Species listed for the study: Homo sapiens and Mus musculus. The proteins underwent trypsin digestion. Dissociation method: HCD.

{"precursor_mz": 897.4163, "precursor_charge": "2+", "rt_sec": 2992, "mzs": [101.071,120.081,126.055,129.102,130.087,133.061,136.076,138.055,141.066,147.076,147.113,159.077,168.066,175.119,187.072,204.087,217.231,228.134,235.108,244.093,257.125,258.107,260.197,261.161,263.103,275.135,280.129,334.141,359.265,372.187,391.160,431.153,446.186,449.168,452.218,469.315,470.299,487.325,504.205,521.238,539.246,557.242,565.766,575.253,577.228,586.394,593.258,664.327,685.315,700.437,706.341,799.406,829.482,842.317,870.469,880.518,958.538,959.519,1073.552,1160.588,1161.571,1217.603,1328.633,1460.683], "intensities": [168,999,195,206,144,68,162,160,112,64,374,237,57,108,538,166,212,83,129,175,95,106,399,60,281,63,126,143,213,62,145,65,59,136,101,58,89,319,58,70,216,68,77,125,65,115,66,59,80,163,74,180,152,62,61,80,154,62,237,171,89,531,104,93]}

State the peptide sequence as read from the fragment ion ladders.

Given a precursor m/z of 897.4163 and a charge of 2+, the neutral mass equals 1792.818 Da.

y ions: C-terminus first, starting mass water plus a proton (19.018):
y1 147.113: +128.095 = K
y2 260.197: +113.084 = L/I
y3 359.265: +99.068 = V
y4 487.325: +128.060 = Q
y5 586.394: +99.069 = V
y6 700.437: +114.043 = N
y7 829.482: +129.045 = E
y9 1073.552: +244.070 = possibly D + E, or M(+15.99) + P
y10 1160.588: +87.036 = S
y11 1217.603: +57.015 = G
y13 1460.683: +243.080 = possibly D + Q, or E + N
Gap between the last y ion and the whole peptide (MH+): 333.14 = possibly F + W

Beginning at a proton (1.007), read the b ions from the N-terminus:
b(n) 187.072: +186.065 = possibly W, or A + D, or E + G
b(n) 334.141: +147.069 = F
b(n) 449.168: +115.027 = D
b(n) 577.228: +128.060 = Q

From these steps alone: [186.065 Da]FDQGS[244.070 Da]ENVQVLK. I and L are not distinguished.

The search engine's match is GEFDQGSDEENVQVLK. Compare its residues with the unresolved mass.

GE accounts for the 186.065 gap (calc. 186.064).
DE accounts for the 244.070 gap (calc. 244.070).
The whole peptide comes to 1792.812 Da, against 1792.818 measured.

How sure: high
Matched peaks: 147.11 is y1, 260.20 is y2, 359.27 is y3, 487.33 is y4, 586.39 is y5, 700.44 is y6, 829.48 is y7, 1073.55 is y9, 1160.59 is y10, 1217.60 is y11, 1460.68 is y13, 187.07 is b2, 334.14 is b3, 449.17 is b4, 577.23 is b5, 129.10 is y1-H2O, 130.09 is y1-NH3, 469.32 is y4-H2O, 470.30 is y4-NH3, 1328.63 is y12-NH3, 664.33 is y12-H2O(2+), 431.15 is b4-H2O, 159.08 is a2, 228.13 is internal VQ, 235.11 is internal FD-CO, 244.09 is internal DQ, 263.10 is internal FD, 391.16 is internal FDQ, 101.07 is imm Q, 120.08 is imm F